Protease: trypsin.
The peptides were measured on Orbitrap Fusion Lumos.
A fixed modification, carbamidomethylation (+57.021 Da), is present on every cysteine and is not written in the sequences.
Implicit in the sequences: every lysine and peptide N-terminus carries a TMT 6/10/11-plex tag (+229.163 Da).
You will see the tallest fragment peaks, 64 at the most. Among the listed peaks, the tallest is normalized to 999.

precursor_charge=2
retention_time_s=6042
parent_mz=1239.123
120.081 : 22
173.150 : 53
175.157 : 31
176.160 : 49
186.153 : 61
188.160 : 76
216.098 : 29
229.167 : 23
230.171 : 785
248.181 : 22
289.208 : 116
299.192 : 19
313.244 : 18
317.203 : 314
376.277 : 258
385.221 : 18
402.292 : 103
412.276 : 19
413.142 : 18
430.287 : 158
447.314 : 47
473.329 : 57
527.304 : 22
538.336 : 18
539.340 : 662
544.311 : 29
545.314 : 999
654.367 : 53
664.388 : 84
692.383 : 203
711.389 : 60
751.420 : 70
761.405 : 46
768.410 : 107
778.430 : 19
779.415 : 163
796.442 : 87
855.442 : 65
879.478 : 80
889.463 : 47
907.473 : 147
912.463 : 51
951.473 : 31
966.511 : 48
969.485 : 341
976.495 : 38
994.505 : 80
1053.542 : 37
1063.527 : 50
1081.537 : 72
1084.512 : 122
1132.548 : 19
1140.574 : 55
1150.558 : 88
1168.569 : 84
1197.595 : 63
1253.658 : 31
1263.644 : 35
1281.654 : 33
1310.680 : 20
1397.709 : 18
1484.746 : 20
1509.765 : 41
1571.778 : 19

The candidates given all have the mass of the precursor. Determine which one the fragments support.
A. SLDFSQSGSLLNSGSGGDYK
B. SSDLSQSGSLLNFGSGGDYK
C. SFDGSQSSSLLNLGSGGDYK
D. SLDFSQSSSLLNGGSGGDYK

Candidate D, SLDFSQSSSLLNGGSGGDYK.

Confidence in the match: fairly high
Peak annotations:
* 120.08 = immonium F
* 216.10 = int(SQ)
* 230.17 = cleaved tag
* 289.21 = a1
* 317.20 = b1
* 376.28 = y1
* 402.29 = a2
* 412.28 = b2-H2O
* 430.29 = b2
* 527.30 = b3-H2O
* 539.34 = y2
* 545.31 = b3
* 654.37 = y3
* 664.39 = a4
* 692.38 = b4
* 711.39 = y4
* 751.42 = a5
* 761.41 = b5-H2O
* 768.41 = y5
* 779.42 = b5
* 855.44 = y6
* 879.48 = a6
* 889.46 = b6-H2O
* 907.47 = b6
* 912.46 = y7
* 951.47 = y8-H2O
* 966.51 = a7
* 969.49 = y8
* 976.50 = b7-H2O
* 994.51 = b7
* 1053.54 = a8
* 1063.53 = b8-H2O
* 1081.54 = b8
* 1140.57 = a9
* 1150.56 = b9-H2O
* 1168.57 = b9
* 1253.66 = a10
* 1263.64 = b10-H2O
* 1281.65 = b10